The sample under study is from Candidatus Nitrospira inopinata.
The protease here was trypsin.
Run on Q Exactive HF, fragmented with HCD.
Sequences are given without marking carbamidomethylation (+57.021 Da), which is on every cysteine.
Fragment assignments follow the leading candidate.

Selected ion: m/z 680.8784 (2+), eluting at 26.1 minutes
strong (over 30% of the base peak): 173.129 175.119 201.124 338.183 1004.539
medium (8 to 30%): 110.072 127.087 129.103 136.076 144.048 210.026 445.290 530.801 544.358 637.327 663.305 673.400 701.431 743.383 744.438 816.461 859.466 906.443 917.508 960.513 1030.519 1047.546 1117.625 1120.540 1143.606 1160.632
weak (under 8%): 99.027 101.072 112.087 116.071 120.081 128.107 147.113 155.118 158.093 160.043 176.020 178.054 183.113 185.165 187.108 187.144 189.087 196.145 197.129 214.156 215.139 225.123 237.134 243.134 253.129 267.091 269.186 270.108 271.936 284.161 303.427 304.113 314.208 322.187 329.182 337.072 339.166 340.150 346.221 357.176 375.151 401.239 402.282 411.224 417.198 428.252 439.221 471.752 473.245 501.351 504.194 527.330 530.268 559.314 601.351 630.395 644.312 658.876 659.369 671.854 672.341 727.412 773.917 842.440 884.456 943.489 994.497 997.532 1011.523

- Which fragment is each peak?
  R-NH3 immonium	112.087
y1-NH3	158.093
a2	173.129
y1	175.119
b2-H2O	183.113
int. ST	189.087
b2	201.124
int. STD	304.113
b3	314.208
y2	346.221
int. STDA	375.151
b4	401.239
int. ISTD	417.198
y3	445.290
y8-H2O(2+)	471.752
y4-NH3	527.330
y4	544.358
y5	673.400
y6-NH3	727.412
y6	744.438
y7-NH3	842.440
y7	859.466
y8-NH3	943.489
y8	960.513
b10-H2O	997.532
y9-NH3	1030.519
y9	1047.546
y10-NH3	1143.606
y10	1160.632

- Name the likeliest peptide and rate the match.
  TVISTDAEVVK[+43.0058]R (probable)

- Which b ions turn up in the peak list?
  b2, b3 and b4.